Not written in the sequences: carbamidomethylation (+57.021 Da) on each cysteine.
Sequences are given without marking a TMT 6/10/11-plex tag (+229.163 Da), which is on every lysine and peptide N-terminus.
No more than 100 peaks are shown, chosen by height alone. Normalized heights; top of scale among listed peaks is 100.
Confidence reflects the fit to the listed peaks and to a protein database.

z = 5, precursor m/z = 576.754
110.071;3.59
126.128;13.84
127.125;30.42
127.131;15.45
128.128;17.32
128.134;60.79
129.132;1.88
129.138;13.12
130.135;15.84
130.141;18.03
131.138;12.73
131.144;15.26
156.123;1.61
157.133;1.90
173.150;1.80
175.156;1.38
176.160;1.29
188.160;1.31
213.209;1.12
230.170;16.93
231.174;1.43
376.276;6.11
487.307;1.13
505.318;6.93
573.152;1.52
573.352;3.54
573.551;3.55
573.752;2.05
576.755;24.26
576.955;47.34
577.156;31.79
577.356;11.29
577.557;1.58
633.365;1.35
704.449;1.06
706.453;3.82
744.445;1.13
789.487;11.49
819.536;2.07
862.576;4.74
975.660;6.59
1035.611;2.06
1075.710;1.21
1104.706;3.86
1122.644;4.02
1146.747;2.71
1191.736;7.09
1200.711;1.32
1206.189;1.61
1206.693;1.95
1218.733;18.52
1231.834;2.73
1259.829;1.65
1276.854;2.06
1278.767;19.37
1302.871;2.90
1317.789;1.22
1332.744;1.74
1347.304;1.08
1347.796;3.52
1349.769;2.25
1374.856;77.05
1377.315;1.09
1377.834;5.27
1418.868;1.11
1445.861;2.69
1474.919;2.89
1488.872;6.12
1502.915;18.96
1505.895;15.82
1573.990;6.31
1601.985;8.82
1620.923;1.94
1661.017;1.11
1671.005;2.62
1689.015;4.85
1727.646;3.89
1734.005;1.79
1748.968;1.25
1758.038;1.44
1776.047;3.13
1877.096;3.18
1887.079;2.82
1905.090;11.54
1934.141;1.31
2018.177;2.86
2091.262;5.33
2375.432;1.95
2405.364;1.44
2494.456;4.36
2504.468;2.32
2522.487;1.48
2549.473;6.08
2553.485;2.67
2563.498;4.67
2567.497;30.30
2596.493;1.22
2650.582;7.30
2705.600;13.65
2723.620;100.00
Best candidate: SKDKLDQVSSEIKEK
Certainty: confident, 99%
Modifications: only the fixed ones | Intensity explained: 71% | Bond coverage: 12 of 14 | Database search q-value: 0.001 | Organism: Homo sapiens | Order not shown by the fragments: S1-D3
Assignments: 126.128 [reporter] | 127.125 [reporter] | 127.131 [reporter] | 128.128 [reporter] | 128.134 [reporter] | 129.132 [reporter] | 129.138 [reporter] | 130.135 [reporter] | 130.141 [reporter] | 131.138 [reporter] | 131.144 [reporter] | 230.170 [cleaved tag] | 231.174 [cleaved tag iso1] | 376.276 [y1+] | 487.307 [y2-H2O+] | 505.318 [y2+] | 573.152 [prec-H2O^5] | 573.352 [prec-NH3^5] | 573.551 [prec-NH3^5 iso1] | 573.752 [prec-NH3^5 iso2] | 576.755 [prec^5] | 576.955 [prec^5 iso1] | 577.156 [prec^5 iso2] | 577.356 [prec^5 iso3] | 744.445 [y9-H2O++] | 789.487 [b3+] | 862.576 [y3+] | 975.660 [y4+] | 1104.706 [y5+] | 1146.747 [b4+] | 1191.736 [y6+] | 1231.834 [a5+] | 1259.829 [b5+] | 1278.767 [y7+] | 1374.856 [b6+] | 1377.834 [y8+] | 1474.919 [a7+] | 1488.872 [y9-NH3+] | 1502.915 [b7+] | 1505.895 [y9+] | 1573.990 [a8+] | 1601.985 [b8+] | 1620.923 [y10+] | 1661.017 [a9+] | 1671.005 [b9-H2O+] | 1689.015 [b9+] | 1734.005 [y11+] | 1758.038 [b10-H2O+] | 1776.047 [b10+] | 1877.096 [a11+] | 1887.079 [b11-H2O+] | 1905.090 [b11+] | 2018.177 [b12+] | 2091.262 [y12+] | 2375.432 [b13+] | 2504.468 [b14+]

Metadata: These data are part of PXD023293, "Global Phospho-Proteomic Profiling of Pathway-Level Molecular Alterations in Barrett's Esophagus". Organism: Homo sapiens. Experimental condition: material: esophageal biopsy; multiplexed: Barrett's esophagus, paired adjacent normal and non-Barrett's control biopsies. Protease used: trypsin. The measurements were made on Q Exactive HF-X. These are deconvoluted peaks, so an ion of higher charge, the precursor included, can appear at its 1+ m/z.